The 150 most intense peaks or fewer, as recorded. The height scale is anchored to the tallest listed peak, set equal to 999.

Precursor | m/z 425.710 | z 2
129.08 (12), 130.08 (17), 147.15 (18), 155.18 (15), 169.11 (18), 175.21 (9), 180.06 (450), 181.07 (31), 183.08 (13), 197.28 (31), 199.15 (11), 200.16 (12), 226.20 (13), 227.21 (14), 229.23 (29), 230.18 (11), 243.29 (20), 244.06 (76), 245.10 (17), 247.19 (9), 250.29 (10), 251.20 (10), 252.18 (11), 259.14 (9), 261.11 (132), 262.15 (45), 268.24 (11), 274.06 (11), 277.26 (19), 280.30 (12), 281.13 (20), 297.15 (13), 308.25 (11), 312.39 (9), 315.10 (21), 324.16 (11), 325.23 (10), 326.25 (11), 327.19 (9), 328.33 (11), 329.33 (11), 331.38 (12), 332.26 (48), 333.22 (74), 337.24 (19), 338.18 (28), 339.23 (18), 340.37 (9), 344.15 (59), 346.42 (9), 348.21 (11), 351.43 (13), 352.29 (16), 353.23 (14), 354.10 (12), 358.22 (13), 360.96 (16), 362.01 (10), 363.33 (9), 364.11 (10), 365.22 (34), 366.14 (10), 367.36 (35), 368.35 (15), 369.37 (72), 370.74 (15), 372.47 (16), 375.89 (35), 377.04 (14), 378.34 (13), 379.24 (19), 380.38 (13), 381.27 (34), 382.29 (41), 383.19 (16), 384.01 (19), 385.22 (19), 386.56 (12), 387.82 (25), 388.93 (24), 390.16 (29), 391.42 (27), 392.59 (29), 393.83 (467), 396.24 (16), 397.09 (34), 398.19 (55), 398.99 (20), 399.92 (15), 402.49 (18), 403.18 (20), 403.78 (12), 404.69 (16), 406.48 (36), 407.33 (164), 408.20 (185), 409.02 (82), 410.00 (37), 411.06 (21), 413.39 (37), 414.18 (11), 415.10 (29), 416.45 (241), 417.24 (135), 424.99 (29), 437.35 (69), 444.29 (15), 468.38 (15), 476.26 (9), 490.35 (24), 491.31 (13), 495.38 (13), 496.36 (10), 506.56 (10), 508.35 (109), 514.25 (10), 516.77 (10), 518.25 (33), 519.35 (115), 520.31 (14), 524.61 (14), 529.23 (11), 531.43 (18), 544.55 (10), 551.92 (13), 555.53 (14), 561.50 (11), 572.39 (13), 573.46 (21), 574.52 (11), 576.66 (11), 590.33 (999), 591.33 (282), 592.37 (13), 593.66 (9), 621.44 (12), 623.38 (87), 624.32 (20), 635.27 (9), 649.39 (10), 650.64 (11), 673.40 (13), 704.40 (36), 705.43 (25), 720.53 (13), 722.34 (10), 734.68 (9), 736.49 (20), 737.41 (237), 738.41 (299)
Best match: IM(ox)AWADK (very strong, 99%)
Elemental formula: C38H59N9O11S
Calculated monoisotopic mass: 849.4055 Da
Explained intensity: 31%
Bonds covered: 6 of 6
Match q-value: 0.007
Observed mass: 849.405 Da
Fragment annotation: b2 261.11, y2 262.15, b3 332.26, y3 333.22, b4 518.25, y4 519.35, y4 isotope 520.31, y5 590.33, y5 isotope 591.33, b6 704.40, y6 737.41

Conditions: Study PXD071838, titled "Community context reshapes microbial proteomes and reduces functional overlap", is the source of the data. enzyme=trypsin. Fragmentation used: CID. Fragments were measured at unit resolution, so match them within 0.5 m/z.